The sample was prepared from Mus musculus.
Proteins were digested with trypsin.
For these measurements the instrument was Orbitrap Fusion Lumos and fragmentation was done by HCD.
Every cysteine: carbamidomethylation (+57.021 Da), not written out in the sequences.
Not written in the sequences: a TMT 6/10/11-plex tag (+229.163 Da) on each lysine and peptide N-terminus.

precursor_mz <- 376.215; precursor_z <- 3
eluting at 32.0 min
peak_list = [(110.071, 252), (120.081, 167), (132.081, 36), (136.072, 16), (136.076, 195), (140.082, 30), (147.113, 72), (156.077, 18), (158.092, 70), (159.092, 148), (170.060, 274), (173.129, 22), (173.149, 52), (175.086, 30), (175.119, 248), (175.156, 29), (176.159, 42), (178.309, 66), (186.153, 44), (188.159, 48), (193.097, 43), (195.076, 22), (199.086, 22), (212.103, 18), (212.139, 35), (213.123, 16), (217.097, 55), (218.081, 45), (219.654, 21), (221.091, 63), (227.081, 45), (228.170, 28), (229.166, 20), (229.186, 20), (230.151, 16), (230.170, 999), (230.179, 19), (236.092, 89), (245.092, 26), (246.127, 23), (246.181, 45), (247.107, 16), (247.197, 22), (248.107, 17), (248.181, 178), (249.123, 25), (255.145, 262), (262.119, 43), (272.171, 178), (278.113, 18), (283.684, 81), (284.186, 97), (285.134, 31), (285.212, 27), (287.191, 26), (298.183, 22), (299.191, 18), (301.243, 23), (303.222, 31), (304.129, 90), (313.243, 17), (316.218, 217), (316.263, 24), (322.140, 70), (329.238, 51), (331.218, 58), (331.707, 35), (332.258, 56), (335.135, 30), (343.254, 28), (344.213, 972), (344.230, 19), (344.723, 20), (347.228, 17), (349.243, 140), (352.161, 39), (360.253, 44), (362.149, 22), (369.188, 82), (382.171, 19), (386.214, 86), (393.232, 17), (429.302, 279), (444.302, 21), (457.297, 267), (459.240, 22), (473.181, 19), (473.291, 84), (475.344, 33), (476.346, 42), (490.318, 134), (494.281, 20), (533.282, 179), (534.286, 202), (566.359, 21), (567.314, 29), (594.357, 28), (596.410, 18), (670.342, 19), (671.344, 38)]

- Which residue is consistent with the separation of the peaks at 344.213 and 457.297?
  The separation is 113.084, consistent with leucine or isoleucine (L/I) at residue mass 113.084.

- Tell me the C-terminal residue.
  Arginine, symbol R.

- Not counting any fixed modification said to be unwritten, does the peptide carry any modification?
  No, none.

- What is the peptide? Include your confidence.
  NLHFNPR
Assignment confidence: good, 95%
Next best: nothing close

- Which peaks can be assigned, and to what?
  y1 at 175.119 | y2 at 272.171 | y3 at 386.214 | y4 at 533.282 | y5 at 670.342 | b1 at 344.213 | b2 at 457.297 | b3 at 594.357 | y1-NH3 at 158.092 | y2-NH3 at 255.145 | y3-NH3 at 369.188 | a1 at 316.218 | a2 at 429.302 | a3 at 566.359 | int(NP) at 212.103 | int(FN) at 262.119 | int(HF) at 285.134 | imm H at 110.071 | imm F at 120.081 | cleaved tag at 230.170

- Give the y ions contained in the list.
  y1, y2, y3, y4 and y5.